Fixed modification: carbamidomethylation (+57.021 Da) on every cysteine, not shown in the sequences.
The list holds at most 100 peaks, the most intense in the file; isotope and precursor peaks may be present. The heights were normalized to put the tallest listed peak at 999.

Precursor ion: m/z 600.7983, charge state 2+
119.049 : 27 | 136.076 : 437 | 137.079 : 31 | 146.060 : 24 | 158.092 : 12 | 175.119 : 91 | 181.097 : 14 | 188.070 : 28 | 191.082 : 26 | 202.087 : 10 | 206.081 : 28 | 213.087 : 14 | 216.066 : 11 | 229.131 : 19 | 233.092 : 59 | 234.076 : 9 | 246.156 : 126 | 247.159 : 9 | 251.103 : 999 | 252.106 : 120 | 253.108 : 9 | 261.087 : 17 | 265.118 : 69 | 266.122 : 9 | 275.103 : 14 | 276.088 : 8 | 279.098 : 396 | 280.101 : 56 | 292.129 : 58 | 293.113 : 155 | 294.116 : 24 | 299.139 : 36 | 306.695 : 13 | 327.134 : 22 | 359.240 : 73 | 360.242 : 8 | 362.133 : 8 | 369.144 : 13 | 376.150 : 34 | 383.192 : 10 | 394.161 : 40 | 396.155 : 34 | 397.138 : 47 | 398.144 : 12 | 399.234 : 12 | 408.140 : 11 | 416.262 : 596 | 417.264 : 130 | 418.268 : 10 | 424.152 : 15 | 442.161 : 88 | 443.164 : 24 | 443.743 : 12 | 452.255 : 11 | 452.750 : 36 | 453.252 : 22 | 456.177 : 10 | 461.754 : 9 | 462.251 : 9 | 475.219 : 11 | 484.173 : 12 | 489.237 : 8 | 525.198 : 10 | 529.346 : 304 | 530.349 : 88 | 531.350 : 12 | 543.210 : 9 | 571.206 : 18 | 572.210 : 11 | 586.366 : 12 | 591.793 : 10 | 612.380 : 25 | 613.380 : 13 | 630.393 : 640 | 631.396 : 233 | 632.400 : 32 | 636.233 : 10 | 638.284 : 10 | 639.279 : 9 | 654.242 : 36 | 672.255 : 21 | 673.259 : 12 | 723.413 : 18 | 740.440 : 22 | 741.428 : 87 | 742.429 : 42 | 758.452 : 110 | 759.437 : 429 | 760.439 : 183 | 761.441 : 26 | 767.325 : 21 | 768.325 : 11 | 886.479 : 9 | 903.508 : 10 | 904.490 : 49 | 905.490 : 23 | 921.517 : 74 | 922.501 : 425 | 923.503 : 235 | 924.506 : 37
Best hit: DYYQ[Deamidated]TLGLAR
Confidence in the match: 0.99
Error: -0.2 ppm
Explained intensity: 89%
Bond coverage: 8 of 9
From protein: DnaJ homolog subfamily B member 1 (DNAJB1, P25685)
Species: Homo sapiens
Neutral mass: 1199.582 Da
Peak identities: [(251.103, "a2"), (630.393, "y6"), (416.262, "y4"), (136.076, "imm. Y"), (759.437, "y7"), (922.501, "y8"), (279.098, "b2"), (529.346, "y5"), (923.503, "y8+i"), (631.396, "y6+i"), (760.439, "y7+i"), (293.113, "int YQ[Deamidated]"), (417.264, "y4+i"), (246.156, "y2"), (252.106, "a2+i"), (175.119, "y1"), (530.349, "y5+i"), (442.161, "b3"), (741.428, "y7-H2O"), (359.240, "y3"), (265.118, "int YQ[Deamidated]-CO"), (280.101, "b2+i"), (904.490, "y8-H2O"), (742.429, "y7-H2O+i"), (394.161, "int YQ[Deamidated]T"), (924.506, "y8+2i"), (654.242, "b5-H2O"), (299.139, "int YY-CO"), (452.750, "y8-H2O(2+)"), (376.150, "int YQ[Deamidated]T-H2O"), (632.400, "y6+2i"), (137.079, "imm. Y+i"), (761.441, "y7+2i"), (612.380, "y6-H2O"), (294.116, "int YQ[Deamidated]+i"), (443.164, "b3+i"), (905.490, "y8-H2O+i"), (453.252, "y8-H2O(2+)+i"), (327.134, "int YY"), (672.255, "b5"), (767.325, "b6-H2O"), (229.131, "y2-NH3"), (571.206, "b4"), (261.087, "b2-H2O"), (424.152, "b3-H2O"), (613.380, "y6-H2O+i"), (306.695, "y6-H2O(2+)"), (158.092, "y1-NH3"), (531.350, "y5+2i"), (673.259, "b5+i"), (399.234, "y4-NH3"), (572.210, "b4+i"), (768.325, "b6-H2O+i"), (456.177, "int YYQ[Deamidated]"), (418.268, "y4+2i"), (591.793, "precursor-H2O(2+)"), (461.754, "y8(2+)"), (247.159, "y2+i"), (266.122, "int YQ[Deamidated]-CO+i"), (253.108, "a2+2i"), (543.210, "a4"), (462.251, "y8(2+)+i"), (360.242, "y3+i")]

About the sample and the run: The biological material was derived from Homo sapiens. Protein cleavage by trypsin. These are HCD spectra.